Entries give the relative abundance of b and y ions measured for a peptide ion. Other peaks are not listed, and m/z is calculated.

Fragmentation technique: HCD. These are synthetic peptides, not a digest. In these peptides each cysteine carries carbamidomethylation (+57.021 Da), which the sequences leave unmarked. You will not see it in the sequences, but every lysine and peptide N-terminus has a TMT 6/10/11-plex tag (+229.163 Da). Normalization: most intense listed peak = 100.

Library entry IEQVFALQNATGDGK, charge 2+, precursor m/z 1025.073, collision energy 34
<pre>
  343.254(25%) (b1)
  376.276(10%) (y1)
  433.297(100%) (y2)
  472.297(32%) (b2)
  548.324(7%) (y3)
  600.355(38%) (b3)
  605.346(16%) (y4)
  699.424(35%) (b4)
  706.393(16%) (y5)
  777.430(10%) (y6)
  846.492(22%) (b5)
  891.473(16%) (y7)
  917.529(26%) (b6)
  1019.532(12%) (y8)
  1030.613(13%) (b7)
  1132.616(10%) (y9)
  1158.672(7%) (b8)
  1203.653(10%) (y10)
  1272.715(4%) (b9)
  1350.721(9%) (y11)
  1449.790(2%) (y12)
  1616.848(3%) (b13)
</pre>

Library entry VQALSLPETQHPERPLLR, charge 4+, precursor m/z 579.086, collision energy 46
<pre>
  175.119(31%) (y1)
  288.203(2%) (y2)
  329.239(34%) (b1)
  440.772(11%) (y7^2+)
  457.297(86%) (b2)
  498.340(21%) (y4)
  509.301(9%) (y8^2+)
  528.334(100%) (b3)
  573.331(3%) (y9^2+)
  623.854(16%) (y10^2+)
  641.418(43%) (b4)
  654.441(5%) (y5)
  688.376(11%) (y11^2+)
  728.450(34%) (b5)
  736.902(26%) (y12^2+)
  880.536(11%) (y7)
  1017.595(3%) (y8)
</pre>

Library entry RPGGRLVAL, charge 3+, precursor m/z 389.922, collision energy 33
<pre>
  132.102(100%) (y1)
  193.639(62%) (b1^2+)
  203.139(57%) (y2)
  377.238(19%) (b5^2+)
  386.271(14%) (b1)
  391.748(19%) (y8^2+)
  433.780(8%) (b6^2+)
  483.324(16%) (b2)
  518.833(11%) (b8^2+)
  628.414(3%) (y6)
  685.436(11%) (y7)
  782.488(43%) (y8)
</pre>

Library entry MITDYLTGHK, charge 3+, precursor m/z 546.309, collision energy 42
<pre>
  257.171(31%) (y2^2+)
  285.682(11%) (y3^2+)
  336.206(7%) (y4^2+)
  361.211(20%) (b1)
  376.276(62%) (y1)
  474.295(16%) (b2)
  513.335(16%) (y2)
  570.356(22%) (y3)
  575.342(6%) (b3)
  671.404(20%) (y4)
  690.369(100%) (b4)
  784.488(2%) (y5)
  853.433(20%) (b5)
  966.517(3%) (b6)
</pre>

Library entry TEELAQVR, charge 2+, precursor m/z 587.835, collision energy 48
<pre>
  175.119(100%) (y1)
  274.187(15%) (y2)
  331.218(18%) (b1)
  402.246(7%) (y3)
  460.260(33%) (b2)
  473.283(9%) (y4)
  586.367(16%) (y5)
  589.303(84%) (b3)
  702.387(41%) (b4)
  715.410(9%) (y6)
  773.424(17%) (b5)
  844.452(4%) (y7)
  901.483(5%) (b6)
</pre>

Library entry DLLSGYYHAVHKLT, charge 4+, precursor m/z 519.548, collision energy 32
<pre>
  345.197(9%) (b1)
  399.903(5%) (y8^3+)
  449.290(9%) (y6^2+)
  458.281(100%) (b2)
  473.264(11%) (y10^3+)
  495.928(7%) (b11^3+)
  502.275(13%) (y11^3+)
  517.819(34%) (y7^2+)
  571.365(39%) (b3)
  590.407(9%) (y3)
  599.351(37%) (y8^2+)
  615.014(15%) (b12^3+)
  658.397(10%) (b4)
  674.859(8%) (b10^2+)
  680.882(8%) (y9^2+)
  709.393(24%) (y10^2+)
  715.419(25%) (b5)
  727.466(15%) (y4)
  752.909(61%) (y11^2+)
  826.535(6%) (y5)
  878.482(9%) (b6)
  897.572(11%) (y6)
</pre>

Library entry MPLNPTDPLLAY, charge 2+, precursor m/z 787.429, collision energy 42
<pre>
  182.081(7%) (y1)
  253.118(3%) (y2)
  361.211(37%) (b1)
  458.263(7%) (b2)
  571.348(30%) (b3)
  685.390(100%) (b4)
  782.443(2%) (b5)
  883.491(7%) (b6)
  998.518(44%) (b7)
  1208.655(2%) (b9)
</pre>

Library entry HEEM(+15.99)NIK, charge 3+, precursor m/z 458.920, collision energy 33
<pre>
  184.118(2%) (b1^2+)
  245.184(1%) (y2^2+)
  248.639(8%) (b2^2+)
  313.161(35%) (b3^2+)
  367.229(18%) (b1)
  375.723(1%) (y4^2+)
  376.276(100%) (y1)
  386.678(39%) (b4^2+)
  443.700(27%) (b5^2+)
  489.360(22%) (y2)
  496.272(16%) (b2)
  500.242(1%) (b6^2+)
  603.403(20%) (y3)
  625.314(19%) (b3)
  750.438(2%) (y4)
  772.350(5%) (b4)
  886.393(7%) (b5)
</pre>

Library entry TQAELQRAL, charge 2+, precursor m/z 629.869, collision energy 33
<pre>
  132.102(6%) (y1)
  203.139(16%) (y2)
  331.218(41%) (b1)
  359.240(12%) (y3)
  459.276(26%) (b2)
  487.299(11%) (y4)
  528.804(100%) (b7^2+)
  530.314(26%) (b3)
  564.322(33%) (b8^2+)
  600.383(43%) (y5)
  659.356(93%) (b4)
  729.425(8%) (y6)
  772.440(32%) (b5)
  800.462(15%) (y7)
  900.499(16%) (b6)
  928.521(16%) (y8)
</pre>